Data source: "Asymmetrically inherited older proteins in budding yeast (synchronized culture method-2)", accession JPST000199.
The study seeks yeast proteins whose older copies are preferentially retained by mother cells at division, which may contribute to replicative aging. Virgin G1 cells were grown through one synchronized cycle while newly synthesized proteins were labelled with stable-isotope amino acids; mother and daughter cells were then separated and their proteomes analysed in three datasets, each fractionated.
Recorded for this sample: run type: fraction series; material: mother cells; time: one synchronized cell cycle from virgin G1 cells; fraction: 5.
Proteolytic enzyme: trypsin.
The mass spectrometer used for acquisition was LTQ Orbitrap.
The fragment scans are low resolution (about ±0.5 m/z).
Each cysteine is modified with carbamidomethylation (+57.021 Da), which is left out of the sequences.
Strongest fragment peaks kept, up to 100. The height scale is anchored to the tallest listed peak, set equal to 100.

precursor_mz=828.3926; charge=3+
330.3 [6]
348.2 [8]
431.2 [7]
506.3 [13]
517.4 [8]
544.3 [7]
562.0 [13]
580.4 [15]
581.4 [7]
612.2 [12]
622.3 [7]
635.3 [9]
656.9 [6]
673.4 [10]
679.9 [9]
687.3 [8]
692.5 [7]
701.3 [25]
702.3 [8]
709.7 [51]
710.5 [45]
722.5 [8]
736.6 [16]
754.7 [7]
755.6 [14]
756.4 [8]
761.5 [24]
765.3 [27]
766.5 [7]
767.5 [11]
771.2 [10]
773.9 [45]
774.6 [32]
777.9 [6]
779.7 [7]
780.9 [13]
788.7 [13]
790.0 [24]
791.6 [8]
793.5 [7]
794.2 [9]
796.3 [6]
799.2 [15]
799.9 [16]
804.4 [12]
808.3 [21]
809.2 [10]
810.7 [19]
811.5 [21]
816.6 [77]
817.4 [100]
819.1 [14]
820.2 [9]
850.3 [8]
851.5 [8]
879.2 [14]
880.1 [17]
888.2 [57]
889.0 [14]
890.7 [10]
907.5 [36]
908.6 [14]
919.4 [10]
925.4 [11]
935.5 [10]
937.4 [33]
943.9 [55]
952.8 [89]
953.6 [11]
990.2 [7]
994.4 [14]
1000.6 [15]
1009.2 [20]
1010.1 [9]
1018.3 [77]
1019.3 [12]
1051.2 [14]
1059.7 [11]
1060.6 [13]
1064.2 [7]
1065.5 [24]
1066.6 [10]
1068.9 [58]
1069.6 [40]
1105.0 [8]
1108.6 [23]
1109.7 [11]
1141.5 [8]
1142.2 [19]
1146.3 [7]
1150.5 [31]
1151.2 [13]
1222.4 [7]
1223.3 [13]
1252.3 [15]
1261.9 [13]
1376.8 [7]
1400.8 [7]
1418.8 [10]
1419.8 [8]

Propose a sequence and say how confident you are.
SPYTMEVEKPVNGGSGNTEMVTR (high, 99%)

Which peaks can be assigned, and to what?
b16++ = 817.4, y18++ = 952.8, y19++ = 1018.3, y20++ = 1068.9, y17++ = 888.2, y14++ = 709.7, y15++ = 773.9, y8+ = 907.5, b8+ = 937.4, y21++ = 1150.5, b9+ = 1065.5, y11+ = 1108.6, b7+ = 808.3, b5+ = 580.4, y9+ = 994.4, y8+ iso1 = 908.6, y4+ = 506.3, y12++ = 612.2, y11+ iso1 = 1109.7, b18++ = 925.4, b8-H2O+ = 919.4, y14+ = 1418.8, b7+ iso1 = 809.2, b9+ iso1 = 1066.6, y5+ = 635.3, y7+ = 850.3, b21++ = 1105.0, y14+ iso1 = 1419.8, b3+ = 348.2, y14-H2O+ = 1400.8, b4-H2O+ = 431.2, y12+ = 1222.4, b5+ iso1 = 581.4, b3-H2O+ = 330.3

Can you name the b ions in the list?
b3, b5, b7, b8, b9, b16, b18 and b21.